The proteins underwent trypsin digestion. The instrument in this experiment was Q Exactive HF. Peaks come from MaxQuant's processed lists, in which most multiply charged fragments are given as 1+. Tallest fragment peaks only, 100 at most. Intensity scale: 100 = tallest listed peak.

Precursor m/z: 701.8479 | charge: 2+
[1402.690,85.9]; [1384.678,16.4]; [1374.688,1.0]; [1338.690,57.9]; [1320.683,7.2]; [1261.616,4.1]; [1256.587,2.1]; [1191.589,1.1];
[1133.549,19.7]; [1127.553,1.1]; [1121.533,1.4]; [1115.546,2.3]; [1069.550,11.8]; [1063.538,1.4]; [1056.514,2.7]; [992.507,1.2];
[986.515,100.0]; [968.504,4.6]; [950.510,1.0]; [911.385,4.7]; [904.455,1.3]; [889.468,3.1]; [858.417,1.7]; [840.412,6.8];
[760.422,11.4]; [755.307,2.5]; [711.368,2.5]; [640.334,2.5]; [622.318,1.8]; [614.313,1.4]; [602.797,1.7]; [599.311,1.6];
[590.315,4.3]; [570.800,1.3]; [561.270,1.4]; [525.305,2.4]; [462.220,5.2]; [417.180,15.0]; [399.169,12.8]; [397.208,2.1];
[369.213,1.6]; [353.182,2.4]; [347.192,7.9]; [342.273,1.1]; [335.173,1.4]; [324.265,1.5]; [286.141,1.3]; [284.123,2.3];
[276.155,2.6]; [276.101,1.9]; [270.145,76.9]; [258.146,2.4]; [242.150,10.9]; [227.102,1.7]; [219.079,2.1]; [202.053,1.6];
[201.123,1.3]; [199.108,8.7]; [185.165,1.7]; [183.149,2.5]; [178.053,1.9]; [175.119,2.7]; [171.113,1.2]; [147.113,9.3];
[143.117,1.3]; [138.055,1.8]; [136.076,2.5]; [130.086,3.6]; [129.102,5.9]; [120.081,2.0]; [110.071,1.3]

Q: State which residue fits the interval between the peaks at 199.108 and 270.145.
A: For a gap of 71.037, the match is alanine (A), with residue mass 71.037.

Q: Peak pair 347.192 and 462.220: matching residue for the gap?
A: The observed gap, 115.028, agrees with the residue mass of aspartate (D), 115.027.

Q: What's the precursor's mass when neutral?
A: 1401.681 Da [(m/z − 1.00728) × 2].

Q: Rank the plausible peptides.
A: [Formyl]-LGAM[Oxidation]PEGLKDAEK
Est. probability: 0.90

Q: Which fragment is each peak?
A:
129.10  y1-18
130.09  y1-17
147.11  y1
171.11  a2
199.11  b2
219.08  internal AM[Oxidation]
227.10  internal PE
242.15  a3
258.15  y2-18
270.15  b3
276.10  internal GAM[Oxidation]
276.16  y2
284.12  internal PEG
347.19  y3
353.18  b4-64
397.21  internal PEGL
399.17  b4-18
417.18  b4
462.22  y4
525.31  internal PEGLK
570.80  y11-64^2+
590.32  y5
602.80  y11^2+
640.33  internal PEGLKD
760.42  y7
889.47  y8
968.50  y9-18
986.52  y9
992.51  b10-64
1063.54  b11-64
1069.55  y10-64
1115.55  y10-18
1133.55  y10
1256.59  b12
1261.62  y12
1402.69  p

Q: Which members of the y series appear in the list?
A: y1, y2, y3, y4, y5, y7, y8, y9, y10, y11 and y12.

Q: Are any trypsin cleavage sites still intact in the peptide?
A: No cut occurred after K9, so the count is 1.